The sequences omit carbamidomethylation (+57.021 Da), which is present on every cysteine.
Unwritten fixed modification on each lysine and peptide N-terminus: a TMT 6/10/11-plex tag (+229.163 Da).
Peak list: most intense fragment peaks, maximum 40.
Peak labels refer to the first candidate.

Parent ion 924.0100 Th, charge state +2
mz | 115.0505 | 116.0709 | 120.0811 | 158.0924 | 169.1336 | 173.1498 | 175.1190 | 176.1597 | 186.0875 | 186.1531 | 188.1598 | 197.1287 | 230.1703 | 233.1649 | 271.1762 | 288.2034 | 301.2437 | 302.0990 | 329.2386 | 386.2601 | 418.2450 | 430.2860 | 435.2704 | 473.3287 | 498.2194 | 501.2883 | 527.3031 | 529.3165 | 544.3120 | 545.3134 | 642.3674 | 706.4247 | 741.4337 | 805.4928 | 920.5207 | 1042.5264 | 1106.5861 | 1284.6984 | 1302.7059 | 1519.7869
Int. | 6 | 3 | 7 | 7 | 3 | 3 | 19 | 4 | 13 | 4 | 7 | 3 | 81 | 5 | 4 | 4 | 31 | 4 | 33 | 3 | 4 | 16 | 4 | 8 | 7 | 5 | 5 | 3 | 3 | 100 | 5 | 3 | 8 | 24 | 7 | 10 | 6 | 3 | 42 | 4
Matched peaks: 120.0811 [immonium F] | 158.0924 [y1-17] | 169.1336 [internal PV-28] | 175.1190 [y1] | 197.1287 [internal PV] | 230.1703 [whole tag] | 271.1762 [y2-17] | 288.2034 [y2] | 301.2437 [a1] | 302.0990 [internal GED] | 329.2386 [b1] | 418.2450 [y3-17] | 430.2860 [b2] | 435.2704 [y3] | 498.2194 [internal PVGED] | 527.3031 [b3-18] | 545.3134 [b3] | 642.3674 [b4] | 706.4247 [y6] | 741.4337 [b5] | 805.4928 [y7] | 920.5207 [y8] | 1042.5264 [b8] | 1106.5861 [y10] | 1284.6984 [y12-18] | 1302.7059 [y12]
Interpretation: VTN(+0.98)PVGEDVASIFLR, 99%
Formula: C80[13C]4H136N19[15N]O26 | Calculated mass: 1846.0039 Da | Mass error: +0.8 ppm | Explained intensity: 86% | Cleavages seen: 11 of 14 | Protein match: Myosin-binding protein C, fast-type (Mybpc2, Q5XKE0) | Species: Mus musculus | Precursor neutral mass: 1846.005 Da | Order not shown by the fragments: G6-E7, A10-I12

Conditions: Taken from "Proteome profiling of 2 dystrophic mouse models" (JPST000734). Sample: Mus musculus. Recorded for this sample: strain: C57BL/6 background; material: tibialis anterior muscle; health: mixed: healthy and Duchenne muscular dystrophy models; time: 80 weeks of age; multiplexed genotypes: wild type, mdx, mdx52 (3 mice each); fraction: IEF fraction 15. The digest was prepared with trypsin. Spectra from Q Exactive, fragmentation method HCD.